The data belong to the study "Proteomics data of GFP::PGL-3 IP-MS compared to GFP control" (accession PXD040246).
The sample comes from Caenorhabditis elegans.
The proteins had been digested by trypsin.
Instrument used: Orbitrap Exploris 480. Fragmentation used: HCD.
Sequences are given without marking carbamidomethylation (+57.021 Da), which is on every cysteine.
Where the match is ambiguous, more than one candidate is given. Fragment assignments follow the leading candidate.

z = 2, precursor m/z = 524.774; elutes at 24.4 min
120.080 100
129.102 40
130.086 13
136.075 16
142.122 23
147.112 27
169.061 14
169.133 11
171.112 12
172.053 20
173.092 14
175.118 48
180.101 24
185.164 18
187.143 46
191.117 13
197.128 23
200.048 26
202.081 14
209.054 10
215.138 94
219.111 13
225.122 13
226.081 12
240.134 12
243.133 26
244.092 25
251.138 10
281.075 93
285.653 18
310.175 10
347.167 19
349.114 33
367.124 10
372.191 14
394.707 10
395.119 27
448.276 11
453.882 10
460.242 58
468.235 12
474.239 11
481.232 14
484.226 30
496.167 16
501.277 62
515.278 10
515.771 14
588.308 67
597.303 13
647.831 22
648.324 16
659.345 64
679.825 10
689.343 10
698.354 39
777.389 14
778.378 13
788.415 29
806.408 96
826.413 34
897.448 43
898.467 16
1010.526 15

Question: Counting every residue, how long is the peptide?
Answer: Peptide length = 9 residues.

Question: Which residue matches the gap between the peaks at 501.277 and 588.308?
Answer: Gap: 87.031 | Match: serine (S) | Residue mass: 87.032

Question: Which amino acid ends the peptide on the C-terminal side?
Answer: Arginine, i.e. R.

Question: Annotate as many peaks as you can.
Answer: 175.118: y1 +R, 501.277: y4 +PQT, 588.308: y5 +S, 659.345: y6 +A, 806.408: y7 +F, 243.133: b2 +EI, 285.653: y5-H2O++, 394.707: y7-H2O++, 225.122: b2-H2O, 372.191: b3-H2O, 215.138: a2, 515.771: parent-H2O++, 120.080: imm. F

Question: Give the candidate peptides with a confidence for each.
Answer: EIFASPQTR
Confidence in the match: 0.99

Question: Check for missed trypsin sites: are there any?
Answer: The peptide contains none.

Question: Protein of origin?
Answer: UDP-N-acetylglucosamine/UDP-N-acetylgalactosamine transporter nstp-4 (nstp-4, O16658), residues 82 to 90.